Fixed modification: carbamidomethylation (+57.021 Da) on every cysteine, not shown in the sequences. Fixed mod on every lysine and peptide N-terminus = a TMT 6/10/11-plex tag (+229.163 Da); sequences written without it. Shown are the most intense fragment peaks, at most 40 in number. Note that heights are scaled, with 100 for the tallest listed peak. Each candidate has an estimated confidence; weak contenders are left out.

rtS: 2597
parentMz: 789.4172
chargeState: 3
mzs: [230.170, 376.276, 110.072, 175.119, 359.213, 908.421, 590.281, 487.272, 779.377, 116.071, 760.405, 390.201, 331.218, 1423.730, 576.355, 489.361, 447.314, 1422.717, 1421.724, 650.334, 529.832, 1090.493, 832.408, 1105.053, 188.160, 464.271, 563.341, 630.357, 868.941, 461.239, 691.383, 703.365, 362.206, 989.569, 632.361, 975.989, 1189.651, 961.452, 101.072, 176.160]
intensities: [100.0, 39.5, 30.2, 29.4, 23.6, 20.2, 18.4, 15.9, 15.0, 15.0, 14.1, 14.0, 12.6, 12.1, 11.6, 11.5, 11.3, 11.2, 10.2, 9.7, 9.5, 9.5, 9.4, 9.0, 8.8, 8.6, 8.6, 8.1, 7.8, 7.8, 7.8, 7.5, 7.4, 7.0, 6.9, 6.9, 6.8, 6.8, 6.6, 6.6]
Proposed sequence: EQYEEE[Methyl]QEAKAE[Methyl]LQR [55%] or EQYEEEQE[Methyl]AKAE[Methyl]LQR [30%]
Fragment annotation (top candidate):
101.072  Imm-Q
175.119  y1
230.170  whole tag
331.218  a1
359.213  b1
487.272  b2
529.832  y7(2+)
630.357  y5
650.334  b3
779.377  b4
868.941  b10(2+)
908.421  b5
975.989  b12(2+)

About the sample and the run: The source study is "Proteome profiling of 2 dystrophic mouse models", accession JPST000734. Organism: Mus musculus. Digestion: trypsin. Instrument and fragmentation method: Q Exactive, HCD.